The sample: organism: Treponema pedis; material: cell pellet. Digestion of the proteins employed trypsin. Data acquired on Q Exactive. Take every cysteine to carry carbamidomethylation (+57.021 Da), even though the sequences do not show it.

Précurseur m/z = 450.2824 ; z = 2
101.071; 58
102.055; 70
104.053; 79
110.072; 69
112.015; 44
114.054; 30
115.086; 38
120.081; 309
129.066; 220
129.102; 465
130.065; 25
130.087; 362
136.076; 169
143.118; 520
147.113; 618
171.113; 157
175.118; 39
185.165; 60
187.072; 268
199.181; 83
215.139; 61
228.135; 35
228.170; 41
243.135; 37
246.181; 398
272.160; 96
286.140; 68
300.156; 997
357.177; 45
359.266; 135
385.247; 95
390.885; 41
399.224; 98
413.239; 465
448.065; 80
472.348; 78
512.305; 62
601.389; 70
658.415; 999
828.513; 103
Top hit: AGIGEIIVK
Match confidence: 99%
Could also be: n/a
PTMs: none
Molecular formula: C41H74N10O12
Theoretical neutral mass: 898.5488 Da
Protein: Uncharacterized protein (TPE_2660, S5ZR32)
Order taken from the database: none
What each peak is: 147.113 (y1); 246.181 (y2); 359.266 (y3); 472.348 (y4); 601.389 (y5); 658.415 (y6); 828.513 (y8); 129.066 (b2); 129.102 (y1-18); 130.087 (y1-17); 228.170 (y2-18); 101.071 (a2); 228.135 (int. GIG); 300.156 (int. IGE); 357.177 (int. GIGE); 413.239 (int. IGEI); 102.055 (imm E)